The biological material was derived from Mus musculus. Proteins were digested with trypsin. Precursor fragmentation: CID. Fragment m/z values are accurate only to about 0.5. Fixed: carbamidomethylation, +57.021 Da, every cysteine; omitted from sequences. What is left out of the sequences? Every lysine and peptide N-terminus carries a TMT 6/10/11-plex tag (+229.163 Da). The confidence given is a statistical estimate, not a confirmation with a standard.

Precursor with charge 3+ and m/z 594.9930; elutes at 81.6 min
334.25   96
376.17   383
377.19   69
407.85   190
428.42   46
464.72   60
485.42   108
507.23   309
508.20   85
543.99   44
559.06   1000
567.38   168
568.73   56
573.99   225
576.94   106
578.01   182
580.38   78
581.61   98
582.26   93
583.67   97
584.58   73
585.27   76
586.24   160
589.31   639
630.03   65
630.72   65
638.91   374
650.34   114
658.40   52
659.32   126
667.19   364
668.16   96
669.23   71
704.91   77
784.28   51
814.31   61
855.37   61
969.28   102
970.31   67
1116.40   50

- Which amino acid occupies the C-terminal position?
  Lysine (K)

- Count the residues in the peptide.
  Number of residues: 11.

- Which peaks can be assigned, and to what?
  559.06 [b8++], 589.31 [precursor-H2O+++], 376.17 [y1], 638.91 [b9++], 667.19 [y3], 507.23 [y2], 407.85 [y4++], 650.34 [y3-NH3], 485.42 [b7++], 969.28 [b7], 334.25 [y3++], 668.16 [y3 isotope], 508.20 [y2 isotope], 377.19 [y1 isotope], 970.31 [b7 isotope], 814.31 [y4], 855.37 [b6], 464.72 [y5++], 784.28 [b5], 1116.40 [b8], 428.42 [b6++]

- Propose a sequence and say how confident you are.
  LNVIDANFCMK - 99%

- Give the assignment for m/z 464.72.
  What appears at m/z 464.72 is y5++, namely the last 5 residues (NFCMK), charge 2+.

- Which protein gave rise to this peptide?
  Protein RUFY3 (Rufy3, Q9D394), residues 215 to 225.

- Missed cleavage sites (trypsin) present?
  The peptide contains none.